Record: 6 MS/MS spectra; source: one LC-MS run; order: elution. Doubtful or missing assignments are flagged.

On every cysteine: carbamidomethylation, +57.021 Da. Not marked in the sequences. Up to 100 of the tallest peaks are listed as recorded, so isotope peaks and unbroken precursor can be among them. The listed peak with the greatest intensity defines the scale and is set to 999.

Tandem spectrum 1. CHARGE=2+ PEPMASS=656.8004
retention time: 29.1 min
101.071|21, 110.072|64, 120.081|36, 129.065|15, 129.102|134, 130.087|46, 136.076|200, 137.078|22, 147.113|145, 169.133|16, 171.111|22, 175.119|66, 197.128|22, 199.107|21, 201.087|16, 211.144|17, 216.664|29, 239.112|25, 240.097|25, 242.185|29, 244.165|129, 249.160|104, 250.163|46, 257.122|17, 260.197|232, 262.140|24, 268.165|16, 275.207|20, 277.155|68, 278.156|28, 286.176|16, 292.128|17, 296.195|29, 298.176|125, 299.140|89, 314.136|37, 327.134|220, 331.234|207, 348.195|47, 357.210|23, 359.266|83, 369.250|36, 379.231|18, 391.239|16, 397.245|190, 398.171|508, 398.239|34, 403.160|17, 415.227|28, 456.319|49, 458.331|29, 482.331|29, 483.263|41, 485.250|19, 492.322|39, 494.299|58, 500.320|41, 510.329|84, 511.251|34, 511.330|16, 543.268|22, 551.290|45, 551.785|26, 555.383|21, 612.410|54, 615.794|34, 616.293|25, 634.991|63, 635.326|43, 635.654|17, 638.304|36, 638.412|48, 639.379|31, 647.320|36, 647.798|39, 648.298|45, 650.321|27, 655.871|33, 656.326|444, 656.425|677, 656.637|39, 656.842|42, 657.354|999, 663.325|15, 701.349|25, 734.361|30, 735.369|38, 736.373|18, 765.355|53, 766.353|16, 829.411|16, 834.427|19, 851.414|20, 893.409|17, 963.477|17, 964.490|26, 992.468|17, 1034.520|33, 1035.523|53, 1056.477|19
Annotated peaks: 175.119 [y(1)], 650.321 [y(6)], 765.355 [y(7)], 893.409 [y(8)], 1056.477 [y(9)], 257.122 [b(2)], 701.349 [y(7)-CH4SO], 829.411 [y(8)-CH4SO], 992.468 [y(9)-CH4SO], 239.112 [b(2)-H2O], 240.097 [b(2)-NH3], 403.160 [b(3)-NH3], 101.071 [a(1)], 647.798 [precursor-H2O²⁺], 648.298 [precursor-NH3²⁺], 136.076 [immonium Y], 137.078 [immonium Y+i], 766.353 [y(7)+i]
Candidate: QQYQN(deam)GLM(ox)ASR
Reliability: more likely than not, 65%
Could also be: nothing close
Neutral mass: 1311.586 Da

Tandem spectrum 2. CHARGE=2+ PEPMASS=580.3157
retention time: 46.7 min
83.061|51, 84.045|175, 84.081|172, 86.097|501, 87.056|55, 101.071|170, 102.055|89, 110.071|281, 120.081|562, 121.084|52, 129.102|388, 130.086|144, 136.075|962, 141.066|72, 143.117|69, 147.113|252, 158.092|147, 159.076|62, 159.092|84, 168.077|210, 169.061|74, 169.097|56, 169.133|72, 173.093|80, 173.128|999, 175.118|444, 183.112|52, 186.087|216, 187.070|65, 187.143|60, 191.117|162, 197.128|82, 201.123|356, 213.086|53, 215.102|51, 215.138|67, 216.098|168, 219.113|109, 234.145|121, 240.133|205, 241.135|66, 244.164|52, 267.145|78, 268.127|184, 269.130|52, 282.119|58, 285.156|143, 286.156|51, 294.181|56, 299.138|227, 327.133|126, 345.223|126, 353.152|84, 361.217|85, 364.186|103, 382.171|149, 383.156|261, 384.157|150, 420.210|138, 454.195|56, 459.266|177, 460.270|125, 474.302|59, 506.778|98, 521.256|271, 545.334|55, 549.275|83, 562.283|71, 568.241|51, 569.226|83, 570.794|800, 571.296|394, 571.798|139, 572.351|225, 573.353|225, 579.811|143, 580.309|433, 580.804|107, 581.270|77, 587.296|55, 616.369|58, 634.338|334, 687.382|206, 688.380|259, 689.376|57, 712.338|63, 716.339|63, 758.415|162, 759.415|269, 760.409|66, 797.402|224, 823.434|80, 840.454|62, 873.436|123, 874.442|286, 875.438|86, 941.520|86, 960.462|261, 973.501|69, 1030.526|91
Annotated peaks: 175.118 [y(1)], 361.217 [y(3)], 474.302 [y(4)], 545.334 [y(5)], 616.369 [y(6)], 840.454 [y(8)], 941.520 [y(9)], 506.778 [y(10)²⁺], 219.113 [b(2)], 158.092 [y(1)-NH3], 823.434 [y(8)-NH3], 299.138 [b(6)-H2O²⁺], 191.117 [a(2)], 580.309 [precursor²⁺], 86.097 [immonium L/I], 110.071 [immonium H], 120.081 [immonium F], 121.084 [immonium F+i]
Candidate: FATH(ox)AAALSVR
Reliability: more likely than not, 75%
Could also be: nothing close
Neutral mass: 1158.617 Da

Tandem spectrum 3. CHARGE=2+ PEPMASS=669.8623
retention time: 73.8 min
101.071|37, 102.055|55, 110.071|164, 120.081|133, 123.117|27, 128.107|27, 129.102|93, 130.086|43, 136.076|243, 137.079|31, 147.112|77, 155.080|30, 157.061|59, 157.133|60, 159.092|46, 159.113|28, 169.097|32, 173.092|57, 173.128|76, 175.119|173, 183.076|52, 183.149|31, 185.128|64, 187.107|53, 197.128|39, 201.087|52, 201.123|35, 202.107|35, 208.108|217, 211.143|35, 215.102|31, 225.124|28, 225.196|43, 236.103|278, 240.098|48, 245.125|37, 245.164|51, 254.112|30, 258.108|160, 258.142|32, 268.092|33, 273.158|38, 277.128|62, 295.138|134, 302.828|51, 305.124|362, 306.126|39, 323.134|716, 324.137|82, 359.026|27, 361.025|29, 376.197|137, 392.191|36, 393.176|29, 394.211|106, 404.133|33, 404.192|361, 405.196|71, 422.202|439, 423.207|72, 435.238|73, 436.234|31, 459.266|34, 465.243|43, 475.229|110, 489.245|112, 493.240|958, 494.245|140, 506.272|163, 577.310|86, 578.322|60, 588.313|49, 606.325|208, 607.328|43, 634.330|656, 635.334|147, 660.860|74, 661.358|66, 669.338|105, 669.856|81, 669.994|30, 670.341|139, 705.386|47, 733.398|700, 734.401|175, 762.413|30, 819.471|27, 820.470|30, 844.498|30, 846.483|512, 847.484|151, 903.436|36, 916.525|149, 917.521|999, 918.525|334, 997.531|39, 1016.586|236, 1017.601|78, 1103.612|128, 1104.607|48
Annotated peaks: none made
Candidate: no peptide assigned
Neutral mass: 1337.710 Da

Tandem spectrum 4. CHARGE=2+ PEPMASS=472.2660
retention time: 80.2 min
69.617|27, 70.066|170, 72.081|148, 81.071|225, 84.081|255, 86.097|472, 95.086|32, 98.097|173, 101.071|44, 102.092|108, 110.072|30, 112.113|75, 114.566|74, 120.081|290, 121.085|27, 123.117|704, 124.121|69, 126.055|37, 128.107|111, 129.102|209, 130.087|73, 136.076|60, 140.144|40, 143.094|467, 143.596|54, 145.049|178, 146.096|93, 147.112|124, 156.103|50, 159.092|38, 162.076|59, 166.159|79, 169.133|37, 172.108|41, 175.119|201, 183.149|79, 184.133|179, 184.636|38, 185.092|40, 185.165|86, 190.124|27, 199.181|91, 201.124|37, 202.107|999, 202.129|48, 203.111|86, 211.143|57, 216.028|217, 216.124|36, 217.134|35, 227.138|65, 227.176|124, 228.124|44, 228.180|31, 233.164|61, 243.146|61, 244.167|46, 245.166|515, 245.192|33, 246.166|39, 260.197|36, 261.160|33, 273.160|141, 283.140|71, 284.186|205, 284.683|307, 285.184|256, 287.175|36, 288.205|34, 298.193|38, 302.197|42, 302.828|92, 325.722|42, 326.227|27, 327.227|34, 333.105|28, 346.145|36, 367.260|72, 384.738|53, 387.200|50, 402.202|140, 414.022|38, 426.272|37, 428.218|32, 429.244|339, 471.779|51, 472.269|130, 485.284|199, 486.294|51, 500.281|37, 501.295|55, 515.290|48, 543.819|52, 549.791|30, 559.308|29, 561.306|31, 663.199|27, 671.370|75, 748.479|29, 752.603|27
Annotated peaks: none made
Candidate: unassigned
Neutral mass: 942.517 Da

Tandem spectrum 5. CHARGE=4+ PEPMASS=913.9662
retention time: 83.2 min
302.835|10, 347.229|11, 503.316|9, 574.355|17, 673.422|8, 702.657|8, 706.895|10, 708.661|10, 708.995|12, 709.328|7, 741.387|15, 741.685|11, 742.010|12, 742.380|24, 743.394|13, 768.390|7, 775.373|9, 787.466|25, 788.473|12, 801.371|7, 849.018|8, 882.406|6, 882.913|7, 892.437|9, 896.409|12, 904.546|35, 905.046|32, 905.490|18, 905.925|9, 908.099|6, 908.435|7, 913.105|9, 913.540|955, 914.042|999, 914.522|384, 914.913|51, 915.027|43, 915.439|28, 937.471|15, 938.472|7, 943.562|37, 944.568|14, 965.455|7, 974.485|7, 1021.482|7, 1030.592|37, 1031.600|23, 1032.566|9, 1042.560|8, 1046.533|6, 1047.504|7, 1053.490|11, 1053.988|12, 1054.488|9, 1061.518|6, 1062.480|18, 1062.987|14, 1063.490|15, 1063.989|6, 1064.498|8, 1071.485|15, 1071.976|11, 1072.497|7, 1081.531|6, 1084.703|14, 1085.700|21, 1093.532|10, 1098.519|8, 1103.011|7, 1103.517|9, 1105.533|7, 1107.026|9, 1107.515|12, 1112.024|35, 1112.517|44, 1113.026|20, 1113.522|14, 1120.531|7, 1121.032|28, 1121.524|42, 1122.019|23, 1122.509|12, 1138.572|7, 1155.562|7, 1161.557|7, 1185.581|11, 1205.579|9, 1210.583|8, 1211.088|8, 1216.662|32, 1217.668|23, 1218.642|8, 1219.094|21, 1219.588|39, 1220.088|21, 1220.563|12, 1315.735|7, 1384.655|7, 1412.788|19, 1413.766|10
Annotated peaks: none made
Candidate: not identified
Neutral mass: 3651.836 Da

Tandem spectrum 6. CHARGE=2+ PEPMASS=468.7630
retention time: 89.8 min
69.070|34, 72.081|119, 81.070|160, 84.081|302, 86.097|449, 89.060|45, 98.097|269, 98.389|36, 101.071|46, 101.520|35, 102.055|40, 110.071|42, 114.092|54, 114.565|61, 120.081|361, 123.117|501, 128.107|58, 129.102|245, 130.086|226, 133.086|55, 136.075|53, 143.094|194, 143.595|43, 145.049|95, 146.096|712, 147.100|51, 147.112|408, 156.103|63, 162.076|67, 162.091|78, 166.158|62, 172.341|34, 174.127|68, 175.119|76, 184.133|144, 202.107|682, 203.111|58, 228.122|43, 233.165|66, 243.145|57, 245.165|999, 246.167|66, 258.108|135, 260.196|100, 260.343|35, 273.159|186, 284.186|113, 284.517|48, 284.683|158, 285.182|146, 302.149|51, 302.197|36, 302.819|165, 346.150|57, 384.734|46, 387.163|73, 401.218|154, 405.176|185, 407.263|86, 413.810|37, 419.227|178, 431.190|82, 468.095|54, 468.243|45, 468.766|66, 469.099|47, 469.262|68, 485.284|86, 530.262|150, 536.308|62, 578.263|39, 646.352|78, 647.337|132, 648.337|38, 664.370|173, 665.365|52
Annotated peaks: 147.112 [y(1)], 260.196 [y(2)], 407.263 [y(3)], 536.308 [y(4)], 664.370 [y(5)], 273.159 [b(2)], 401.218 [b(3)], 530.262 [b(4)], 129.102 [y(1)-H2O], 130.086 [y(1)-NH3], 646.352 [y(5)-H2O], 647.337 [y(5)-NH3], 98.097 [a(1)], 245.165 [a(2)], 468.766 [precursor²⁺], 258.108 [internal-QE], 387.163 [internal-FQE-H2O], 405.176 [internal-FQE], 72.081 [immonium V], 84.081 [immonium K-NH3], 86.097 [immonium L/I], 101.071 [immonium Q], 102.055 [immonium E], 120.081 [immonium F], 246.167 [a(2)+i], 648.337 [y(5)-NH3+i]
Candidate: (+26)-VFQEFIK
Reliability: highly likely, 85%
Could also be: nothing close
Bond coverage: 5 of 6
Species: Mus musculus
Neutral mass: 935.511 Da
Residues whose order the peaks leave open: V1-F2

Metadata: The biological material was derived from Mus musculus. Sample conditions: strain: C57BL/6; material: jejunum enterocytes. The proteins underwent trypsin digestion. Precursors were fragmented using HCD.